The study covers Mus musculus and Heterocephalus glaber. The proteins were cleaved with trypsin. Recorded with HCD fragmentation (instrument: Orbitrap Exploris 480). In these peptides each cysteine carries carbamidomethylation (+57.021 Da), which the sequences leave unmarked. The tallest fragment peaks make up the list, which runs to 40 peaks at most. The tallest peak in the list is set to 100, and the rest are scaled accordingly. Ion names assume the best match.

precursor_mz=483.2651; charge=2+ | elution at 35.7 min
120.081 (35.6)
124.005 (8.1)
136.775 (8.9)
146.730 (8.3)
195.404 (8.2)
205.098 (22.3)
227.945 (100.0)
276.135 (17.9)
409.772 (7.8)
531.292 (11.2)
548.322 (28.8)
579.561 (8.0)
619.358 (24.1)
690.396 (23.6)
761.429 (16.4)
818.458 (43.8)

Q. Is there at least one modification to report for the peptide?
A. Nope.

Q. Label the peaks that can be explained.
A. 120.081 [F immonium]; 205.098 [b2]; 276.135 [b3]; 531.292 [y4-NH3]; 548.322 [y4]; 619.358 [y5]; 690.396 [y6]; 761.429 [y7]; 818.458 [y8]

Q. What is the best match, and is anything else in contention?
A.
* FGAAAPYLR - 99%

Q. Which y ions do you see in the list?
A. y4, y5, y6, y7 and y8.

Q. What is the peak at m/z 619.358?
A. The ion at m/z 619.358 is y5, corresponding to the last 5 residues (APYLR), charge 1+.

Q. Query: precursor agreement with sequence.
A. Since the calculated m/z is 483.2638, the error works out to +2.7 ppm.

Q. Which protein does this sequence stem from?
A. Myosin-6 (GW7_06150, G5ASL9, Heterocephalus glaber), residues 9 to 17; number of other genes with the same peptide: 1.